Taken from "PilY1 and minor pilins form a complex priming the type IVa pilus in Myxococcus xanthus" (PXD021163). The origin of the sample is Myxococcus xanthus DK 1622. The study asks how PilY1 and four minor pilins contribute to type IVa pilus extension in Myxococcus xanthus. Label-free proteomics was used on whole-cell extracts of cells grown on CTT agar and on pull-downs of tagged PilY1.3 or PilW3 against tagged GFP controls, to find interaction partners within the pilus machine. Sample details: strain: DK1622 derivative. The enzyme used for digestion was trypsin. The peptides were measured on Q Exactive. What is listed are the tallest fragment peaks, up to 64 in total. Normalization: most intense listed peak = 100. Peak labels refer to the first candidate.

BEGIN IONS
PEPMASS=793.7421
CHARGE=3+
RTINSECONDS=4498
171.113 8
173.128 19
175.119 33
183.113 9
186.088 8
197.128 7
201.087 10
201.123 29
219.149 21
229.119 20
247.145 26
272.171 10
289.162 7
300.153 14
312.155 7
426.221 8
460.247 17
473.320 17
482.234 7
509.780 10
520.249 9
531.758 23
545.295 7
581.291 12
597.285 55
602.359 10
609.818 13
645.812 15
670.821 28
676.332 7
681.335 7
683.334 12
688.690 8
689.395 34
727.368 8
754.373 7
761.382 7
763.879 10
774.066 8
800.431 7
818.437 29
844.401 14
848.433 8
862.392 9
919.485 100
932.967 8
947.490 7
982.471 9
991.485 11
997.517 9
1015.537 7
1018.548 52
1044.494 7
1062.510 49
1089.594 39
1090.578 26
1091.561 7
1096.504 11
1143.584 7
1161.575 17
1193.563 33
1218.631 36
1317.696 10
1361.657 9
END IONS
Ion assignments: 919.485 is y8 | 1018.548 is y9 | 1062.510 is b10 | 1089.594 is y10 | 1218.631 is y11 | 689.395 is y6 | 175.119 is y1 | 818.437 is y7 | 201.123 is b2 | 531.758 is b10++ | 229.119 is internal VE | 173.128 is a2 | 473.320 is y4 | 460.247 is y8++ | 1161.575 is b11 | 645.812 is b12++ | 300.153 is internal AVE | 844.401 is b8 | 609.818 is y11++ | 581.291 is b11++ | 991.485 is b9 | 201.087 is internal EA | 509.780 is y9++ | 602.359 is y5 | 1317.696 is y12 | 982.471 is b19++ | 183.113 is b2-H2O | 1361.657 is b13 | 171.113 is internal AV | 688.690 is y19+++ | 932.967 is y17++ | 1143.584 is b11-H2O | 545.295 is y10++ | 1044.494 is b10-H2O | 681.335 is b13++ | 800.431 is y7-H2O
Assignment: VTDAKDVDFAVEAVTESEGLKR (very strong, 99%)
PTMs: none
Elemental formula: C102H167N27O38
Theoretical neutral mass: 2378.1965 Da
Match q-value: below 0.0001
Organism: Myxococcus xanthus
Stretches of unproven order: V1-T2, A4-K5, D6-D8, L20-K21